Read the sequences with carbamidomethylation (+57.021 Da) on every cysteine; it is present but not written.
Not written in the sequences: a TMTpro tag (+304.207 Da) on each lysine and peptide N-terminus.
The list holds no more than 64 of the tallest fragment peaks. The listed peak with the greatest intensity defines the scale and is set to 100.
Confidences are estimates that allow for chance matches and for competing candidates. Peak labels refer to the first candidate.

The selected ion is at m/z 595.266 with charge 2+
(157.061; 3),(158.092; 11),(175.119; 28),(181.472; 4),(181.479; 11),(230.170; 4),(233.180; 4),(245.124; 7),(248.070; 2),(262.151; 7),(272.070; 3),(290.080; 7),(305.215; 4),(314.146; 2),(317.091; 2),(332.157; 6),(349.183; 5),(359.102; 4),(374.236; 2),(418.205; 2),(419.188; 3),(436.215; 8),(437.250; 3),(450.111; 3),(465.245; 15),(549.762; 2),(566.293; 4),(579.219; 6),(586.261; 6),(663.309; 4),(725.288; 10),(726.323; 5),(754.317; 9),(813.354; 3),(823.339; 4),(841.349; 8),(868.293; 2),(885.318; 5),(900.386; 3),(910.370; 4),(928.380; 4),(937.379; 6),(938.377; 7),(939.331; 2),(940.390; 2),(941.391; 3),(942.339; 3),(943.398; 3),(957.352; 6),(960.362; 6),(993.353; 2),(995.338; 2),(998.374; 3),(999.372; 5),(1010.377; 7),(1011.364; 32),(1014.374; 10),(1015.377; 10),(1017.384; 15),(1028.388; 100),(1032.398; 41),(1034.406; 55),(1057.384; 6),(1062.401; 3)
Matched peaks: 175.12 y1 +R, 262.15 y2 +S, 349.18 y3 +S, 436.22 y4 +S, 725.29 y6 +EC, 465.25 b1 +C, 754.32 b3 +EC, 841.35 b4 +S, 928.38 b5 +S, 158.09 y1-NH3, 245.12 y2-NH3, 332.16 y3-NH3, 418.21 y4-H2O, 419.19 y4-NH3, 579.22 y5-NH3, 823.34 b4-H2O, 910.37 b5-H2O, 437.25 a1, 566.29 a2, 726.32 a3, 813.35 a4, 900.39 a5, 586.26 precursor-H2O++, 305.22 cleaved tag
Best hit: CECSSSR, very high
PTMs: only the fixed ones
Molecular formula: C38[13C]7H77N13[15N]2O18S2
Theoretical neutral mass: 1188.5188 Da
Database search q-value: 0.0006
Taxon: Mus musculus
Observed mass: 1188.517 Da
Order taken from the database: E2-C3

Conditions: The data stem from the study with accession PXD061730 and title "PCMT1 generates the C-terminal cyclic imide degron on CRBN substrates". Organisms in this study: Homo sapiens and Mus musculus. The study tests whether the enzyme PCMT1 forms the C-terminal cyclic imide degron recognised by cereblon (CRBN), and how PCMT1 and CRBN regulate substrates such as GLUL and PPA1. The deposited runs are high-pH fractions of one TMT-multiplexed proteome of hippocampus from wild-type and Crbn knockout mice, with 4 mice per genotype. The sample: run type: fraction series; material: hippocampus; tmt channels: wild type and Crbn knockout mice (4 each); fraction: 4. Digestion: trypsin. Recorded with HCD fragmentation (instrument: Orbitrap Eclipse).